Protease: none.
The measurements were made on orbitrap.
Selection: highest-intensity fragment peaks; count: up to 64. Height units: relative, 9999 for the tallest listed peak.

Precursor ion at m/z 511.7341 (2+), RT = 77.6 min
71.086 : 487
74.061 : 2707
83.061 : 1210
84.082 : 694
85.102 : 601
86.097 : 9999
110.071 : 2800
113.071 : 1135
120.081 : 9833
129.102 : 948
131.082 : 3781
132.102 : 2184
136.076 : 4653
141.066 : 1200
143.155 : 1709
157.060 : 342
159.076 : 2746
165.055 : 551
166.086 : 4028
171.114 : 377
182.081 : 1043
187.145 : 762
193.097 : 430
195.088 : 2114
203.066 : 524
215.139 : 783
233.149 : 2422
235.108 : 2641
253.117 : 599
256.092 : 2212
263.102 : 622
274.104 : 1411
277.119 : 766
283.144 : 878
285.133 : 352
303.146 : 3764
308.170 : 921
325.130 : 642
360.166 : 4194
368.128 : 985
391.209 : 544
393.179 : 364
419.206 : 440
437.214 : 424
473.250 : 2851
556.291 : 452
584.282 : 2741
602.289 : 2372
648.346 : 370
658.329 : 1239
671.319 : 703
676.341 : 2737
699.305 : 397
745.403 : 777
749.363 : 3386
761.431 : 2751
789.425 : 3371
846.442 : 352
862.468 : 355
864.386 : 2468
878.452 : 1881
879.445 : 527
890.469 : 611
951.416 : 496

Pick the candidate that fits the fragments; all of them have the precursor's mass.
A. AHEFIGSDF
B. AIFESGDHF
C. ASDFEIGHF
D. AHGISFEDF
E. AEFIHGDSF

Choose C, ASDFEIGHF. The number of matched b and y ions is 2 for A, 3 for B, 10 for C, 2 for D and 3 for E.

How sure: confident
Annotation: y1 at 166.086, y2 at 303.146, y3 at 360.166, y4 at 473.250, y5 at 602.289, y6 at 749.363, y7 at 864.386, y8 at 951.416, b2 at 159.076, b3 at 274.104, y2-H2O at 285.133, y5-H2O at 584.282, b2-H2O at 141.066, b3-H2O at 256.092, a2 at 131.082, IG internal at 171.114, GH internal at 195.088, SD internal at 203.066, DF-CO internal at 235.108, DF internal at 263.102, FE internal at 277.119, IGH internal at 308.170, EIGH internal at 437.214, imm(L/I) at 86.097, imm(H) at 110.071, imm(F) at 120.081